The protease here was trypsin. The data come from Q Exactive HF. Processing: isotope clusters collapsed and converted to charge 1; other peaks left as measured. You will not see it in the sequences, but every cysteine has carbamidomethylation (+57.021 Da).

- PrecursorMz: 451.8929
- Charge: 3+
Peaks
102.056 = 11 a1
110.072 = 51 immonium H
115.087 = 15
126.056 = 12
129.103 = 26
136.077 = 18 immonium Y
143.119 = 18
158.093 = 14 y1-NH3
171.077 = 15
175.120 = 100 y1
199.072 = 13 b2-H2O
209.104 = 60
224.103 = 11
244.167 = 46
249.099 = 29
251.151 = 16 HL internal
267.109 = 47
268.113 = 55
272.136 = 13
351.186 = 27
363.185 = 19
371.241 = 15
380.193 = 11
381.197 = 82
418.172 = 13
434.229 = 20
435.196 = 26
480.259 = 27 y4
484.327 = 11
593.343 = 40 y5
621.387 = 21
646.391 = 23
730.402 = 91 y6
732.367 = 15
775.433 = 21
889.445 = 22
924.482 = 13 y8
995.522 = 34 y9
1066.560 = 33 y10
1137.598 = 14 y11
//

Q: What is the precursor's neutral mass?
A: Evaluating 3 × (m/z − 1.00728) gives 1352.657 Da.

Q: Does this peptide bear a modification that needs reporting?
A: No reportable modification.

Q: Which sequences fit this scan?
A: ESAAAGHHLAYAR
Match probability: 0.99